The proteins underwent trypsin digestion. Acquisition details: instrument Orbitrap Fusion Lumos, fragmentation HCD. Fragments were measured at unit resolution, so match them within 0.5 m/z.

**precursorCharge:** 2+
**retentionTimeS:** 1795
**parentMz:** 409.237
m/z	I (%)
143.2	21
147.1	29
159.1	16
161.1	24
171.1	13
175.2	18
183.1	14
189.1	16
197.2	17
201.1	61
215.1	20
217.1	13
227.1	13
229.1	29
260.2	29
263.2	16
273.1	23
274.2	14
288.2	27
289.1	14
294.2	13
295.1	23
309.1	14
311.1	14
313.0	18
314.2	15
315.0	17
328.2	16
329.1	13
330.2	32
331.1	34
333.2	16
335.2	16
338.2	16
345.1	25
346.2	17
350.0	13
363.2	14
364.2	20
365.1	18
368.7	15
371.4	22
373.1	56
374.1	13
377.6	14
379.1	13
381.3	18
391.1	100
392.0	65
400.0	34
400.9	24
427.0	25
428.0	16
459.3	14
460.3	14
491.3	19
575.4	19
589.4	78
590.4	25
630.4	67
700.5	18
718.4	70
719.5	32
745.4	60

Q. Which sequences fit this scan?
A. VESELIK
Posterior probability: 90%

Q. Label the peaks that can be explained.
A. 147.1 y1 | 201.1 a2 | 229.1 b2 | 260.2 y2 | 288.2 a3 | 373.1 y3 | 374.1 y3 13C | 400.0 prec-H2O 2+ | 589.4 y5 | 590.4 y5 13C | 718.4 y6 | 719.5 y6 13C